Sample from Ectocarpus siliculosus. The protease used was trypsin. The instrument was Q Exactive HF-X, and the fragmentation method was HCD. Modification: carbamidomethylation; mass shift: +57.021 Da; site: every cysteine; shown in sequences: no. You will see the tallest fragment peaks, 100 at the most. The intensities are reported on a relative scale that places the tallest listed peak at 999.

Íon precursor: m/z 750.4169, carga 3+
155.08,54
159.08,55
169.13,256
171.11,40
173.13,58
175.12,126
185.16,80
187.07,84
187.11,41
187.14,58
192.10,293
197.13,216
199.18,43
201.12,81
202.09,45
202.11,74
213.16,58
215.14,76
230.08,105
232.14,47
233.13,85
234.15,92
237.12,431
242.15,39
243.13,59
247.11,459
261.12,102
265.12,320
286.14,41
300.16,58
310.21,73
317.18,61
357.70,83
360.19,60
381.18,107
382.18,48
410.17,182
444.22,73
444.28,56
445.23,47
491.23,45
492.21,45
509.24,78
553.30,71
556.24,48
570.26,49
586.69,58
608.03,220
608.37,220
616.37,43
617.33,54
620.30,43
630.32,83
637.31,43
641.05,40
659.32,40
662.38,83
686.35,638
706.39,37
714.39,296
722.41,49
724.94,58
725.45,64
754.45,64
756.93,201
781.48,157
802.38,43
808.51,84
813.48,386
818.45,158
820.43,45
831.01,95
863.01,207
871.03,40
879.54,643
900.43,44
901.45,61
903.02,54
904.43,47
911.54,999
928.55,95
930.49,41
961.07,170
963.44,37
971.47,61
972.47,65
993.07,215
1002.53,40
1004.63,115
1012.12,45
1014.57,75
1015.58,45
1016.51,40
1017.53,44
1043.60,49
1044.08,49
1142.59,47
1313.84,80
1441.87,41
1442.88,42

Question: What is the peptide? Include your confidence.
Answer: {"YTYPVLTQLRPVPLVQM[Oxidation]SK": "almost certain"}

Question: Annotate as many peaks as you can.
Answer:
  234.15 y2
  237.12 a2
  247.11 b2-H2O
  265.12 b2
  310.21 int. PVL
  317.18 y3-CH4SO
  360.19 int. YPV
  381.18 y3
  410.17 b3-H2O
  491.23 y4-H2O
  492.21 y4-NH3
  509.24 y4
  608.03 y16³⁺
  662.38 y17³⁺
  724.94 y13-CH4SO²⁺
  754.45 y7-CH4SO
  756.93 y13²⁺
  781.48 y14-CH4SO²⁺
  813.48 y14²⁺
  818.45 y7
  820.43 b7-H2O
  831.01 y15-CH4SO²⁺
  863.01 y15²⁺
  879.54 y16-CH4SO²⁺
  903.02 y16-NH3²⁺
  911.54 y16²⁺
  961.07 y17-CH4SO²⁺
  993.07 y17²⁺
  1014.57 y9
  1043.60 y18²⁺